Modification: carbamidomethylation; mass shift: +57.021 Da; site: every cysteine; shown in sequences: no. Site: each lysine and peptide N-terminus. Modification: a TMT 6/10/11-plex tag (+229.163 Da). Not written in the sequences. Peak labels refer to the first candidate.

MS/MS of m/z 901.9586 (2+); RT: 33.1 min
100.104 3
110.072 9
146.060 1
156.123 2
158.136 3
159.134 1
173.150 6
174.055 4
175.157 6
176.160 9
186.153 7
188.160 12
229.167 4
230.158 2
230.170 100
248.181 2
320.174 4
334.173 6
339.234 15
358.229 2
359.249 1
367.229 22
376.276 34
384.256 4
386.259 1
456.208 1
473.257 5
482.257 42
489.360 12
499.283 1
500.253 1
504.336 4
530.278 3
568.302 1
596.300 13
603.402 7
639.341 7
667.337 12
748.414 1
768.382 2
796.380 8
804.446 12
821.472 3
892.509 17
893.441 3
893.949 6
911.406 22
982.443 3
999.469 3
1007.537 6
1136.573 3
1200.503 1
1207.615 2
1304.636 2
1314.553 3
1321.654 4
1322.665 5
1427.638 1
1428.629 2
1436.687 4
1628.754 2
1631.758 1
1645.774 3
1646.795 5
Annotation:
230.170 tag ion
482.257 b2
376.276 y1
911.406 b6
367.229 b1
892.509 y5
339.234 a1
596.300 b3
804.446 y4-NH3
489.360 y2
667.337 b4
110.072 Imm-H
796.380 b5
603.402 y3
639.341 a4
1007.537 y6
893.949 p-NH3^2+ iso1
1322.665 y9 iso1
1321.654 y9
1436.687 y10
982.443 b7
1314.553 b9
1136.573 y7
821.472 y4
893.441 p-NH3^2+
768.382 a5
1428.629 b10 iso1
1207.615 y8
1304.636 y9-NH3
568.302 a3
1200.503 b8
359.249 y1-NH3
456.208 b6^2+
1427.638 b10
Candidates, best first:
* HDNAEDAW[Dioxidation]NLK | 90%
Monoisotopic mass: 1801.9001 Da; Precursor error: +1.4 ppm; Cleavages seen: 10 of 10; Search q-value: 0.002; From protein: Leucine-rich PPR motif-containing protein, mitochondrial (Lrpprc, Q6PB66); Location: 723-733; Taxon: Mus musculus; Neutral mass: 1801.903 Da

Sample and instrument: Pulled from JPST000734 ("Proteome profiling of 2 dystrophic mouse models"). In terms of species, the sample is from Mus musculus. The sample: strain: C57BL/6 background; material: tibialis anterior muscle; health: mixed: healthy and Duchenne muscular dystrophy models; time: 16 weeks of age; multiplexed genotypes: wild type, mdx, mdx52 (3 mice each); fraction: IEF fraction 48. Cleavage enzyme: trypsin. Note that the data were acquired on Q Exactive with HCD fragmentation.